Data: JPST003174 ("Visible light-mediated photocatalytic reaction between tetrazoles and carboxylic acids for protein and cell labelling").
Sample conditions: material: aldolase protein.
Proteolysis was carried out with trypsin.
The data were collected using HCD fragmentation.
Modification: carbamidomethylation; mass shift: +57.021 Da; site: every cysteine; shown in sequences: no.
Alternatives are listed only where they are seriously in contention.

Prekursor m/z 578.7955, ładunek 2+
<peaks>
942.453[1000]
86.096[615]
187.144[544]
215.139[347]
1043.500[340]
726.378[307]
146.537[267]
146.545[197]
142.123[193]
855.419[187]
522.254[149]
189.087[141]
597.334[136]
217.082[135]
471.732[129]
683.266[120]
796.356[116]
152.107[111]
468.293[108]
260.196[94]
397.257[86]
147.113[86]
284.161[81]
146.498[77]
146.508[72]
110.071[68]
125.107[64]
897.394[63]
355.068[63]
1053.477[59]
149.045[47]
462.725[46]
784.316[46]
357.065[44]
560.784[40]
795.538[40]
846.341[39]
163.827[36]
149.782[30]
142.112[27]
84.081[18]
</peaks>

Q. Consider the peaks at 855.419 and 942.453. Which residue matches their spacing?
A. Taking the difference yields 87.034, in agreement with serine (S), residue mass 87.032.

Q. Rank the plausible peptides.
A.
1. LTSEEEAHLK - confident, 99%

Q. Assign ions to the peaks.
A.
m/z 942.453: y(8)
m/z 86.096: immonium L/I
m/z 187.144: a(2)
m/z 215.139: b(2)
m/z 1043.500: y(9)
m/z 726.378: y(6)
m/z 855.419: y(7)
m/z 522.254: y(9) 2+
m/z 189.087: internal-TS
m/z 597.334: y(5)
m/z 217.082: internal-SE
m/z 471.732: y(8) 2+
m/z 468.293: y(4)
m/z 260.196: y(2)
m/z 397.257: y(3)
m/z 147.113: y(1)
m/z 284.161: b(3)-H2O
m/z 110.071: immonium H
m/z 897.394: b(8)
m/z 462.725: y(8)-H2O 2+
m/z 84.081: immonium K-NH3

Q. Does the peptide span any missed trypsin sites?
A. None were missed.